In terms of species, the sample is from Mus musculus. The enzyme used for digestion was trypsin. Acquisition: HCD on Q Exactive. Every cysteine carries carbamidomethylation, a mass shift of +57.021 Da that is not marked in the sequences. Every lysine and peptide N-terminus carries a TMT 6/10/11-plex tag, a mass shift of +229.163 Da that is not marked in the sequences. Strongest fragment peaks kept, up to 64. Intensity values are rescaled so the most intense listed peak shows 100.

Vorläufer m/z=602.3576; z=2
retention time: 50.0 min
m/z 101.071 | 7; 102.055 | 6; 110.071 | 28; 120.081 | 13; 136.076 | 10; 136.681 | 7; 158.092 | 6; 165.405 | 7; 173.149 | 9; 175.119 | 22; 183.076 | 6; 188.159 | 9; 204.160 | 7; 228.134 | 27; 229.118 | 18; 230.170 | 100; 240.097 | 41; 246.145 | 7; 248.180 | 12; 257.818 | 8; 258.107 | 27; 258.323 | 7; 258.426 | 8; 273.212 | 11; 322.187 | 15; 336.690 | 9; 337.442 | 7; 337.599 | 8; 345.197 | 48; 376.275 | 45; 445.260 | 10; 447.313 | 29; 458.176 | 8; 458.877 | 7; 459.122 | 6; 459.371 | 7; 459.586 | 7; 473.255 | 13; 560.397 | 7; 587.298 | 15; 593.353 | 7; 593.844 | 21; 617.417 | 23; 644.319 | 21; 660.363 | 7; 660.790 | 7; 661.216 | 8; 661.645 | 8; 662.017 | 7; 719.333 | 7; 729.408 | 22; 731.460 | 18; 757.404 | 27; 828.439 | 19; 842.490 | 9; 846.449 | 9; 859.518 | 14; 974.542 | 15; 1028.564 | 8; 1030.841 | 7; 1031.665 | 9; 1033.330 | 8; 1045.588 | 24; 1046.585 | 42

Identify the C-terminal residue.
K, that is, lysine.

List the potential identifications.
DQNGLAK
Confidence: 99%

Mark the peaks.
[(101.071, "imm(Q)"), (230.170, "whole tag"), (345.197, "b1"), (376.275, "y1"), (445.260, "a2"), (447.313, "y2"), (473.255, "b2"), (560.397, "y3"), (587.298, "b3"), (593.353, "precursor-H2O++"), (593.844, "precursor-NH3++"), (617.417, "y4"), (644.319, "b4"), (729.408, "a5"), (731.460, "y5"), (757.404, "b5"), (828.439, "b6"), (842.490, "y6-NH3"), (859.518, "y6")]

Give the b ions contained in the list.
b1, b2, b3, b4, b5 and b6.

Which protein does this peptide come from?
Heterogeneous nuclear ribonucleoprotein A0 (Hnrnpa0, Q9CX86), residues 209 to 215.

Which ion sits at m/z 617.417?
You are looking at y4 at m/z 617.417, which corresponds to the last 4 residues (GLAK), charge 1+.